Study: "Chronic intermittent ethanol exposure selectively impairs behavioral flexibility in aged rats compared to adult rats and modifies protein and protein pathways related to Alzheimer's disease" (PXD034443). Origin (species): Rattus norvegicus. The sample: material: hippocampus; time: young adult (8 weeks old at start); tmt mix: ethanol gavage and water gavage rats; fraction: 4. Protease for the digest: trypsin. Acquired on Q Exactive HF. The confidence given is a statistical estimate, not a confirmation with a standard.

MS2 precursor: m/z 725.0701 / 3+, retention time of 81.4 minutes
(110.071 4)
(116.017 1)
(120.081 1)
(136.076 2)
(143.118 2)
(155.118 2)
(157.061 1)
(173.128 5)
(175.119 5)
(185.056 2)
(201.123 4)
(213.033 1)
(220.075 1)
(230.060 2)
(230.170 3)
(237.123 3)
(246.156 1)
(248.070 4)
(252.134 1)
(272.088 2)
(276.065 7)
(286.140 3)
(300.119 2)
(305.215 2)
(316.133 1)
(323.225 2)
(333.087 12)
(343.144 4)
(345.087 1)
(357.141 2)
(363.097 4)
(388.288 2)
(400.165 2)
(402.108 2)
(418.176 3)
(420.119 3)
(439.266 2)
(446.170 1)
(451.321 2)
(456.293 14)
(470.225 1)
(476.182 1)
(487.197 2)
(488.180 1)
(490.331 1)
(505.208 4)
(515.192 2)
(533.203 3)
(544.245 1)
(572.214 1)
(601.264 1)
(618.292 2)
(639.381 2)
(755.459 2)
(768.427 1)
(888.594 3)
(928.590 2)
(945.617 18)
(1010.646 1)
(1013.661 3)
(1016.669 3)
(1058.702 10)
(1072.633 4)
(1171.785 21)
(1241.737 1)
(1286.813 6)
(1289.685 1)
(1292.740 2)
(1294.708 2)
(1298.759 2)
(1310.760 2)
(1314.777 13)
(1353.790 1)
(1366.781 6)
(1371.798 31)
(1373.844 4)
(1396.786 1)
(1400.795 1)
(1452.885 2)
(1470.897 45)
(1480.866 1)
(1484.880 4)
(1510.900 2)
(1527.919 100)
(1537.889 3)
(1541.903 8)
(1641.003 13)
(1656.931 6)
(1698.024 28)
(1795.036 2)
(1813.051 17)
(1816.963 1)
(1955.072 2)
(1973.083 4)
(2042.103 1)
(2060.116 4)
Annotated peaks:
ion	m/z
y1+	175.119
y2+	246.156
y4+	456.293
y5+	888.594
y6+	945.617
y7+	1058.702
y8+	1171.785
y9+	1286.813
y10+	1373.844
y11+	1470.897
y12+	1527.919
y13+	1641.003
y14+	1698.024
y15+	1813.051
y16+	1973.083
y17+	2060.116
b2+	201.123
b4+	476.182
b5+	533.203
y4-NH3+	439.266
y6-NH3+	928.590
y11-H2O+	1452.885
y12-NH3+	1510.900
y12-H2O++	755.459
y15-H2O+	1795.036
y16-H2O+	1955.072
y17-H2O+	2042.103
b3-H2O+	343.144
b5-H2O+	515.192
a2+	173.128
a5+	505.208
SC[+57.0215]-CO internal	220.075
SC[+57.0215]-H2O internal	230.060
SC[+57.0215] internal	248.070
C[+57.0215]D internal	276.065
DGL internal	286.140
PSD internal	300.119
C[+57.0215]DG internal	333.087
SC[+57.0215]D-H2O internal	345.087
GPSD internal	357.141
SC[+57.0215]D internal	363.097
SC[+57.0215]DG internal	420.119
C[+57.0215]DGL internal	446.170
GK[+304.2071] internal	490.331
intact tag	305.215
ID: LSC[+57.0215]DGLGPSDLLGK[+304.2071]PLAR
Match confidence: confident
Mods: carbamidomethylation on C3 and a TMTpro tag on K14 | Chemical formula: C88[13C]7H162N24[15N]2O29S | Monoisotopic mass: 2172.1897 Da | Precursor mass error: -0.6 ppm | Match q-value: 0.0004 | Precursor neutral mass: 2172.188 Da